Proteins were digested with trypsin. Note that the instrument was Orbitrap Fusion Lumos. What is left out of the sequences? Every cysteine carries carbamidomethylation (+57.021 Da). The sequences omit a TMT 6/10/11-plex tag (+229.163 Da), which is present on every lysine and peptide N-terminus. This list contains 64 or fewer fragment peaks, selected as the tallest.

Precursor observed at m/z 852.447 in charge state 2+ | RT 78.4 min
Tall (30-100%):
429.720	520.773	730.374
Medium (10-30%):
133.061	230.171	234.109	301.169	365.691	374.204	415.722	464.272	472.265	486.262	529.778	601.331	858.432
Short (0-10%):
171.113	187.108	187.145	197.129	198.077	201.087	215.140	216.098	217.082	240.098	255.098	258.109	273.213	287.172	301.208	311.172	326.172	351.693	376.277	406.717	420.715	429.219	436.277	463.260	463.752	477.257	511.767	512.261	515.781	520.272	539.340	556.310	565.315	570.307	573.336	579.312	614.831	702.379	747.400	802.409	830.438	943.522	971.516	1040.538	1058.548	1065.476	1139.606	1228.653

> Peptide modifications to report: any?
None to report.

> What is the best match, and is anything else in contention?
#1 AYHEQLSVAEITN - 99%

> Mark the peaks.
m/z 133.061: y1+
m/z 171.113: internal VA
m/z 187.108: internal SV
m/z 187.145: internal IT-CO
m/z 197.129: internal IT-H2O
m/z 201.087: internal AE
m/z 215.140: internal IT
m/z 216.098: y2-H2O+
m/z 217.082: y2-NH3+
m/z 230.171: whole tag
m/z 234.109: y2+
m/z 240.098: internal EQ-H2O
m/z 258.109: internal EQ
m/z 273.213: a1+
m/z 301.208: b1+
m/z 436.277: a2+
m/z 464.272: b2+
m/z 477.257: b6-H2O++
m/z 486.262: b6++
m/z 520.773: b7-H2O++
m/z 529.778: b7++
m/z 570.307: b8-H2O++
m/z 573.336: a3+
m/z 579.312: b8++
m/z 601.331: b3+
m/z 614.831: b9++
m/z 702.379: a4+
m/z 730.374: b4+
m/z 830.438: a5+
m/z 858.432: b5+
m/z 943.522: a6+
m/z 971.516: b6+
m/z 1040.538: b7-H2O+
m/z 1058.548: b7+
m/z 1139.606: b8-H2O+
m/z 1228.653: b9+

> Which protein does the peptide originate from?
Tubulin alpha-1A chain (Tuba1a, P68369), residues 281 to 293; it is shared, with other genes numbering 4.